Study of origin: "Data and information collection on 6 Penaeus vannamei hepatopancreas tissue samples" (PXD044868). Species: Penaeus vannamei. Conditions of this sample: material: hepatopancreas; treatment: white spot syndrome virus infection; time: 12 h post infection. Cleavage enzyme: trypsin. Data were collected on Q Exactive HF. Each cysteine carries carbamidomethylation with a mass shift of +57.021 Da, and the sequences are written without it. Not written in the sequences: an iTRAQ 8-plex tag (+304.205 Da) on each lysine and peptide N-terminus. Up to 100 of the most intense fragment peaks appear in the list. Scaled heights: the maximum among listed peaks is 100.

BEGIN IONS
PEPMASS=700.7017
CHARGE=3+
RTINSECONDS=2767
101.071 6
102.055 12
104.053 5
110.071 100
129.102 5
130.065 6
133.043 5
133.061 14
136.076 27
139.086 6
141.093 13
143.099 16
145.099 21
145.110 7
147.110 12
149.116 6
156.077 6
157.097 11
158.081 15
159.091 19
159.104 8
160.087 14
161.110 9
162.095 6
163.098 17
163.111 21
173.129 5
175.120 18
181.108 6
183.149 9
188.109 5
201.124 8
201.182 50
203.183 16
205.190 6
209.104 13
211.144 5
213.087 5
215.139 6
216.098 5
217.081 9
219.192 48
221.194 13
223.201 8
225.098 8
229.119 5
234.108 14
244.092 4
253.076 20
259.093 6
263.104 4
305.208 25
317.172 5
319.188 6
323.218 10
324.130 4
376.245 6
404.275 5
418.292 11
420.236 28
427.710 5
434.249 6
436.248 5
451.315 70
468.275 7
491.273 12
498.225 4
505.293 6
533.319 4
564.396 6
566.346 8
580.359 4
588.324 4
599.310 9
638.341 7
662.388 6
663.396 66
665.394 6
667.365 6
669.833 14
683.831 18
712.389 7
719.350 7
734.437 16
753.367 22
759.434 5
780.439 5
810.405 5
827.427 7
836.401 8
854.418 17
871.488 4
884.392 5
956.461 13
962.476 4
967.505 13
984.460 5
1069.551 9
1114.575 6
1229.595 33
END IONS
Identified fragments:
- 451.315: y1
- 566.346: y2
- 663.396: y3
- 734.437: y4
- 871.488: y5
- 436.248: y5++
- 420.236: b1
- 491.273: b2
- 638.341: b3
- 753.367: b4
- 854.418: b5
- 967.505: b6
- 1114.575: b7
- 1229.595: b8
- 683.831: b9++
- 719.350: b10++
- 836.401: b5-H2O
- 324.130: internal-DHA
- 110.071: H immonium
Possible identities:
* DAFDTLFDHAPDK, probability 99%
Chemical formula: C81[13C]14H142N22[15N]2O29 | Calculated mass: 2099.0785 Da | Precursor error: +2.3 ppm | Bond coverage: 12 of 12 | Measured neutral mass: 2099.083 Da | Order taken from the database: none